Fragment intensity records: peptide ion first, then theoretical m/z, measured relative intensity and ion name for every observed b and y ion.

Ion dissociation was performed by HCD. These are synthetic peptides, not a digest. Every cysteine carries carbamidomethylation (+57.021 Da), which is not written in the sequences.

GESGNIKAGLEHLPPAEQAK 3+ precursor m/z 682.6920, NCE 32
740.394 = 100 y7;
597.299 = 43 b12++;
370.701 = 22 y7++;
1056.532 = 15 b11;
643.341 = 14 y6;
653.841 = 13 b13++;
853.478 = 6 y8;
187.071 = 6 b2;
1306.675 = 5 b13;
744.912 = 4 y14++;
930.502 = 4 y18++;
1193.591 = 3 b12;
147.113 = 3 y1;
558.252 = 3 b6;
886.986 = 3 y17++;
645.346 = 2 y12++;
850.934 = 2 b17++;
218.150 = 2 y2;
927.489 = 2 b10;
757.384 = 2 b8;
322.174 = 2 y6++;
546.288 = 2 y5;
990.537 = 2 y9;
346.208 = 2 y3;
680.865 = 2 y13++;
801.454 = 2 y15++;
495.772 = 1 y9++;
475.251 = 1 y4;
445.168 = 1 b5;
702.367 = 1 b14++;
274.103 = 1 b3;
786.412 = 1 b16++;
950.482 = 1 b19++;
914.963 = 1 b18++

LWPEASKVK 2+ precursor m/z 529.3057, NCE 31
758.441 = 100 y7;
379.724 = 54 y7++;
300.171 = 23 b2;
532.345 = 8 y5;
661.388 = 5 y6;
147.113 = 5 y1;
472.764 = 5 y8++;
246.181 = 1 y2

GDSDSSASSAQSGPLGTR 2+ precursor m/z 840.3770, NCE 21
687.378 = 100 y7;
1060.538 = 94 y11;
973.506 = 91 y10;
600.346 = 77 y6;
815.437 = 71 y8;
333.188 = 66 y3;
886.474 = 63 y9;
620.216 = 53 b7;
1131.575 = 49 y12;
543.325 = 44 y5;
993.376 = 36 b11;
1218.607 = 36 y13;
462.147 = 30 b5;
707.248 = 27 b8;
1347.566 = 27 b15;
549.179 = 24 b6;
865.317 = 21 b10;
794.280 = 20 b9;
710.837 = 18 y15++;
276.167 = 18 y2;
1080.408 = 17 b12;
375.115 = 14 b4;
175.119 = 14 y1;
1505.635 = 12 b17;
1137.429 = 9 b13;
653.323 = 9 y14++;
260.088 = 9 b3

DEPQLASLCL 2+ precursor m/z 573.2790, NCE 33
292.133 = 100 y2;
132.102 = 36 y1;
583.272 = 17 b5;
245.077 = 15 b2;
470.188 = 12 b4;
654.309 = 11 b6;
405.217 = 6 y3;
492.249 = 6 y4;
741.341 = 6 b7;
901.481 = 3 y8;
563.286 = 2 y5;
342.130 = 2 b3;
854.425 = 2 b8

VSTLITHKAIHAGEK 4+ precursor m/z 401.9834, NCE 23
502.619 = 100 y14+++;
473.609 = 55 y13+++;
602.844 = 37 y11++;
402.231 = 34 y11+++;
659.385 = 29 y12++;
546.301 = 21 y10++;
439.926 = 14 y12+++;
187.108 = 11 b2;
495.778 = 7 y9++;
404.214 = 4 y4;
427.248 = 3 y8++;
725.394 = 3 y7;
541.273 = 3 y5;
147.113 = 2 y1;
709.909 = 2 y13++;
271.140 = 2 y5++;
364.537 = 2 y10+++;
654.357 = 2 y6;
853.489 = 1 y8;
363.201 = 1 y7++;
330.854 = 1 y9+++;
333.177 = 1 y3;
401.239 = 1 b4;
401.240 = 1 b11+++;
285.168 = 1 y8+++;
327.682 = 1 y6++;
486.940 = 1 b14+++;
424.919 = 1 b12+++;
990.548 = 1 y9;
276.155 = 1 y2;
288.155 = 1 b3

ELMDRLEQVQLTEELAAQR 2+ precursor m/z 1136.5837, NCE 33
892.487 = 100 y15++;
175.119 = 37 y1;
1072.062 = 34 y18++;
1114.556 = 31 b9;
1158.611 = 24 y10;
558.336 = 22 y5;
1385.738 = 22 y12;
687.378 = 21 y6;
887.429 = 19 b7;
1514.781 = 19 y13;
1030.553 = 17 y9;
1627.865 = 16 y14;
1242.615 = 15 b10;
645.302 = 15 b5;
917.469 = 12 y8;
1714.832 = 12 b14;
1257.680 = 12 y11;
1015.488 = 12 b8;
1015.520 = 12 y17++;
374.215 = 8 y3;
445.252 = 7 y4;
758.387 = 7 b6;
816.421 = 7 y7;
1456.746 = 6 b12;
303.178 = 5 y2

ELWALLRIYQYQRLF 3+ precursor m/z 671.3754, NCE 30
792.456 = 100 y12++;
885.496 = 87 y13++;
756.938 = 63 y11++;
700.396 = 47 y10++;
643.854 = 15 y9++;
643.866 = 15 b10++;
726.393 = 11 y5;
243.134 = 10 b2;
854.452 = 7 y6;
563.330 = 4 y4;
166.086 = 4 y1;
429.213 = 4 b3;
500.250 = 4 b4;
1017.515 = 4 y7;
1130.599 = 2 y8;
435.271 = 2 y3;
942.038 = 1 y14++;
279.170 = 1 y2;
995.604 = 1 b8;
613.334 = 1 b5;
882.520 = 1 b7;
363.700 = 1 y5++

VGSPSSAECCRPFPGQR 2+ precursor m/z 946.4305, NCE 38
175.119 = 100 y1;
701.373 = 90 y6;
457.252 = 66 y4;
157.097 = 45 b2;
589.271 = 18 y9++;
824.870 = 16 y14++;
244.129 = 15 b3;
896.896 = 14 y16++;
1191.488 = 13 b11;
1435.609 = 11 b13;
341.182 = 11 b4

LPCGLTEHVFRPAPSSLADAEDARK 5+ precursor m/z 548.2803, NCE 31
489.278 = 100 y4;
618.321 = 83 y5;
345.182 = 82 y6++;
875.422 = 73 y8;
875.434 = 73 y24+++;
875.441 = 73 b16++;
804.385 = 63 y7;
374.251 = 63 y3;
689.358 = 56 y6;
583.963 = 44 b16+++;
402.696 = 37 y7++;
656.341 = 30 y18+++;
211.144 = 29 b2;
438.215 = 28 y8++;
683.679 = 24 b19+++;
610.655 = 19 y17+++;
789.740 = 19 y22+++;
771.371 = 17 b7;
187.629 = 17 y3++;
147.113 = 16 y1;
630.315 = 14 y12++;
733.038 = 12 y20+++;
577.632 = 12 y16+++;
309.664 = 12 y5++;
504.253 = 12 b9++;
245.143 = 11 y4++;
428.196 = 10 b4;
538.273 = 10 y10++;
843.083 = 9 y23+++;
699.355 = 9 y19+++;
645.337 = 9 b18+++;
541.280 = 9 b5;
494.757 = 8 y9++;
931.983 = 8 b17++;
1025.015 = 8 b19++;
454.718 = 7 b8++;
915.479 = 7 y17++;
865.945 = 6 y16++;
371.175 = 6 b3;
581.789 = 5 y11++;
303.214 = 4 y2;
493.591 = 3 b13+++